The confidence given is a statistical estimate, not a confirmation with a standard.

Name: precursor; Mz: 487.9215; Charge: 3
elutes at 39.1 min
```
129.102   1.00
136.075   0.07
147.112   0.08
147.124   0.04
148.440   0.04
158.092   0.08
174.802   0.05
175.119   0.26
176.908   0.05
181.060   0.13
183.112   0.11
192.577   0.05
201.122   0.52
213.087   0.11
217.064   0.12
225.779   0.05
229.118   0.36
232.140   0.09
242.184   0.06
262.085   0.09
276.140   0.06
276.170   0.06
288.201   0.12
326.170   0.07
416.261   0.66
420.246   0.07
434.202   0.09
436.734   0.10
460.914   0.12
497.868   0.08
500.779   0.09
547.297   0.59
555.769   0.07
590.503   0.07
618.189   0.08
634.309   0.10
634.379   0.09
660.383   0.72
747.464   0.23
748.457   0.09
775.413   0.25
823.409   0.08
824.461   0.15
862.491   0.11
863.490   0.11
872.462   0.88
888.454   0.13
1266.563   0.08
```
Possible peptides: {"M[Oxidation]NSLKPDLMQLR": "99%"}
Modified residues: oxidation on M1
Mass error: -3.6 ppm
Intensity explained: 58%
Species: Homo sapiens
Residues whose order the peaks leave open: M1-N2, S3-L4
Peak assignments: {"y1-NH3": 158.092, "y1": 175.119, "int. SL-H2O": 183.112, "int. SL": 201.122, "int. PD": 213.087, "int. DL": 229.118, "int. LK": 242.184, "b2": 262.085, "y2": 288.201, "int. PDL": 326.170, "y3": 416.261, "y7^2": 436.734, "y8^2": 500.779, "y4": 547.297, "y5": 660.383, "y6": 775.413, "y7": 872.462}

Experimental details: The sample originates from Homo sapiens. Cleaved with trypsin. How were the ions fragmented? By HCD.